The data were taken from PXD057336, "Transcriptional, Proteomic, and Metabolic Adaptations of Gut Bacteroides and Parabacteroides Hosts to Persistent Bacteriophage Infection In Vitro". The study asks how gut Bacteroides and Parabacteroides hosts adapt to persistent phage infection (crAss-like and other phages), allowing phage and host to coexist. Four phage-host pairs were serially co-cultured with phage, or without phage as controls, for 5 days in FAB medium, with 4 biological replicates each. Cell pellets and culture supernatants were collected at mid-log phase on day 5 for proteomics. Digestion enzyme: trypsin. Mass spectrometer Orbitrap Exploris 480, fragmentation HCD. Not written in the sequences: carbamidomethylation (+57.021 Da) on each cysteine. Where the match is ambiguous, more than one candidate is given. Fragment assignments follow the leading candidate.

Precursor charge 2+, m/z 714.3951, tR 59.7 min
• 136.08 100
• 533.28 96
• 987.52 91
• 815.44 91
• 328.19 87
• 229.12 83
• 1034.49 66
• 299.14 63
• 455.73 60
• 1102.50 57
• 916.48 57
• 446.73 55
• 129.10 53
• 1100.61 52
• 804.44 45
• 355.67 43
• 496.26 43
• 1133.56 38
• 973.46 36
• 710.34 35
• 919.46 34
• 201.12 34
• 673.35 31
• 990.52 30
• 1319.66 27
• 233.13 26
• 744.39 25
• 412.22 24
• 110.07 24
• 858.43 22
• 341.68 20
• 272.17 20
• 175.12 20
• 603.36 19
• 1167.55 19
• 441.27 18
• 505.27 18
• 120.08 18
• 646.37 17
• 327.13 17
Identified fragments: y1 +R 175.12 | y6 603.36 | y8 +PD 815.44 | y9 +T 916.48 | y10 +A 987.52 | y11 +I 1100.61 | b2 +DL 229.12 | b3 +V 328.19 | b4 +I 441.27 | a2 201.12
Best hit: DLVIATPDVGGSKR
Posterior probability: 0.99
Monoisotopic mass: 1426.7780 Da; Precursor error: -1.6 ppm; Share of listed intensity explained: 32%; Backbone bonds with an ion: 7 of 13; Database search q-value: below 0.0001; Precursor neutral mass: 1426.776 Da; Order not fixed by the main ion series: D1-L2, P7-D8, V9-K13
Likely co-fragmented peptide: KVCNAHISVVDDGTIPFNR [z=3] - y4 533.28 | y5 646.37 | b6 710.34 | y7 804.44 | y8 919.46 | y9 1034.49 | y10 1133.56 | y12 1319.66